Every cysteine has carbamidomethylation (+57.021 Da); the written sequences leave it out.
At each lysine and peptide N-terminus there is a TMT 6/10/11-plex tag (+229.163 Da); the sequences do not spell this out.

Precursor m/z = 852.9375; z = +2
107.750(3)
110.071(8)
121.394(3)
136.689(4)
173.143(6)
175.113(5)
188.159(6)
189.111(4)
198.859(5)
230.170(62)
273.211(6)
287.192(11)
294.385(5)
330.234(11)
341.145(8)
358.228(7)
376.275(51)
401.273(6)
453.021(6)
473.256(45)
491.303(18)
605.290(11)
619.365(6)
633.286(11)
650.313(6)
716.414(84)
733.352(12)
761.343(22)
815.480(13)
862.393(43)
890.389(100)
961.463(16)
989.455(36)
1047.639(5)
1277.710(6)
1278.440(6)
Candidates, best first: {"GADCQEVPQDK": 0.99}
Calculated monoisotopic mass: 1703.8554 Da
Mass error: +2.9 ppm
Intensity explained: 86%
Backbone bonds with an ion: 10 of 10
Neutral mass: 1703.860 Da
Stretches of unproven order: none
Peak identities:
* 376.275 = y(1) +K
* 491.303 = y(2) +D
* 619.365 = y(3) +Q
* 716.414 = y(4) +P
* 815.480 = y(5) +V
* 287.192 = b(1) +G
* 358.228 = b(2) +A
* 473.256 = b(3) +D
* 633.286 = b(4) +C
* 761.343 = b(5) +Q
* 890.389 = b(6) +E
* 989.455 = b(7) +V
* 330.234 = a(2)
* 605.290 = a(4)
* 733.352 = a(5)
* 862.393 = a(6)
* 961.463 = a(7)
* 341.145 = int(PQD)
* 230.170 = tag ion

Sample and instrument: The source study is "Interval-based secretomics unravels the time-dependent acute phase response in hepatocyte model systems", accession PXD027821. The sample originates from Homo sapiens. Sample conditions: material: secretome (cell culture supernatant). The sample was digested using trypsin. The mass spectrometer used for acquisition was Q Exactive.